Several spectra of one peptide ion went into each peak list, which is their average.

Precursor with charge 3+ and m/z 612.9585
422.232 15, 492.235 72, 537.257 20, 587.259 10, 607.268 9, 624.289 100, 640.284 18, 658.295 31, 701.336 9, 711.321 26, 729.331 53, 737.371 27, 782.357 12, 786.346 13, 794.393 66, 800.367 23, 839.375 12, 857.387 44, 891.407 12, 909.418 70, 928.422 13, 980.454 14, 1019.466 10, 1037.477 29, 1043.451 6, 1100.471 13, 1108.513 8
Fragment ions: 422.232 (y(3)+) | 537.257 (y(4)+) | 587.259 (b(5)+) | 624.289 (y(5)+) | 640.284 (b(6)-H2O+) | 658.295 (b(6)+) | 701.336 (a(7)+) | 711.321 (b(7)-H2O+) | 729.331 (b(7)+) | 737.371 (y(6)+) | 782.357 (b(8)-H2O+) | 794.393 (y(7)+) | 800.367 (b(8)+) | 839.375 (b(9)-H2O+) | 857.387 (b(9)+) | 891.407 (y(8)-H2O+) | 909.418 (y(8)+) | 928.422 (b(10)+) | 980.454 (y(9)+) | 1019.466 (y(10)-H2O+) | 1037.477 (y(10)+) | 1043.451 (b(11)+) | 1100.471 (b(12)+) | 1108.513 (y(11)+)
Suggested sequence: EKAEEAAAGADGLSDFQK
Estimated confidence: 99%
Alternative assignments: -
Elemental formula: C77H121N21O31 | Bond coverage: 11 of 17

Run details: The sample derives from Zea mays. MS2 fragmentation method: CID.